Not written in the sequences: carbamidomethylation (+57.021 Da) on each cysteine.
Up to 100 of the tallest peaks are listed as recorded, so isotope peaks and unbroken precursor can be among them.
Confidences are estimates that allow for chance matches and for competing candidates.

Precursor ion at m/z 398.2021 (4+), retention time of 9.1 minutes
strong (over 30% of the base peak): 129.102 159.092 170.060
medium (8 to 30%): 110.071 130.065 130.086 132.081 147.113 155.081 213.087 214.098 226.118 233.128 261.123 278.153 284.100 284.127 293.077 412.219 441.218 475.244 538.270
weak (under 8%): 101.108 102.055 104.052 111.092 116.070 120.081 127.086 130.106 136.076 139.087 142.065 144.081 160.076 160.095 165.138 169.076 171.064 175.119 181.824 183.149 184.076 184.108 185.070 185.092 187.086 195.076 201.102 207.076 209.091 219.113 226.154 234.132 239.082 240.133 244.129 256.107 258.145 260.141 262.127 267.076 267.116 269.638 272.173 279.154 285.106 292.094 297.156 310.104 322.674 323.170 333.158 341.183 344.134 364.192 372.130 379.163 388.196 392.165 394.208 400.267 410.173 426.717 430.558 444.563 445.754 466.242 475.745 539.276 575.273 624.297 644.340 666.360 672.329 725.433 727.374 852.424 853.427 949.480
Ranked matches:
1) WNPDKPGEKPYMK (99%)
Modifications: none; Molecular formula: C73H108N18O20S; Precursor error: +5.3 ppm; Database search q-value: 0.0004; Protein match: Succinate dehydrogenase [ubiquinone] iron-sulfur subunit, mitochondrial (CSKR_107967, A0A8T1LZC8); Measured neutral mass: 1588.779 Da
Identified fragments: [(101.108, "Imm-K"), (102.055, "Imm-E"), (104.052, "Imm-M"), (129.102, "y1-H2O"), (130.086, "y1-NH3"), (130.106, "y1-H2O isotope"), (136.076, "Imm-Y"), (147.113, "y1"), (159.092, "Imm-W"), (160.095, "Imm-W isotope"), (260.141, "y2-H2O"), (261.123, "y2-NH3"), (262.127, "y2-NH3 isotope"), (269.638, "y4 2+"), (278.153, "y2"), (279.154, "y2 isotope"), (284.100, "b2-NH3"), (285.106, "b2-NH3 isotope"), (323.170, "y11 4+"), (341.183, "int. PDK"), (392.165, "int. PYM"), (412.219, "int. KPGE"), (426.717, "y7 2+"), (430.558, "y11 3+"), (441.218, "y3"), (466.242, "y8-H2O 2+"), (475.244, "y8 2+"), (475.745, "y8 2+ isotope"), (538.270, "y4"), (539.276, "y4 isotope"), (624.297, "int. PDKPGE"), (666.360, "y5"), (852.424, "y7"), (853.427, "y7 isotope"), (949.480, "y8")]

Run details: The study's record names Rattus norvegicus and Clonorchis sinensis. Sample conditions: time: adult stage. Digestion was done with trypsin. Acquired on LTQ Orbitrap Elite.